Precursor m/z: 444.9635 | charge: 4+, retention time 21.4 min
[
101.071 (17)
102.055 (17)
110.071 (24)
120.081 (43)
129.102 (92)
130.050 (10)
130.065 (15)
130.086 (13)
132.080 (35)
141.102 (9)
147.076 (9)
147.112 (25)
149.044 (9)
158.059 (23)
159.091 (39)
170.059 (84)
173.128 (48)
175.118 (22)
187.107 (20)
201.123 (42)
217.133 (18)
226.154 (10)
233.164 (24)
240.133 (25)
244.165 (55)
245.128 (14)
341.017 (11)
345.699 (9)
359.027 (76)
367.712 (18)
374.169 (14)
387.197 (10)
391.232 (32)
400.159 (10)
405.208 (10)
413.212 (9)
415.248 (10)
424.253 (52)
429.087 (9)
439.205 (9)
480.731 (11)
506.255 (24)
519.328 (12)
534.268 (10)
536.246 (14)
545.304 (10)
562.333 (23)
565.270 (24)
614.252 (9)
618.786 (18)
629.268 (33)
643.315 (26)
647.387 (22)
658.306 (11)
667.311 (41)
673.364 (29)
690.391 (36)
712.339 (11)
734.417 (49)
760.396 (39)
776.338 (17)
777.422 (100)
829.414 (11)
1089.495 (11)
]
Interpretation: WEKPFEMK(cm)HTTER
How sure: 75%
Precursor neutral mass: 1775.825 Da
Ions assigned:
immonium E: 102.055
immonium H: 110.071
immonium F: 120.081
immonium W: 159.091
y1: 175.118
y3-H2O: 387.197
y3: 405.208
y7++: 480.731
y4: 506.255
y8-H2O++: 536.246
y9++: 618.786
y5: 643.315
y10-H2O++: 658.306
y10++: 667.311
y6: 829.414
y8: 1089.495

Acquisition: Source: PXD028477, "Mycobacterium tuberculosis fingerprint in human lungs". Organisms in this study: Homo sapiens and Mycobacterium tuberculosis H37Rv. Sample details: material: exhaled breath condensate; extract: total protein, trypsin digest. The sample was digested using trypsin. Measured on Q Exactive HF-X.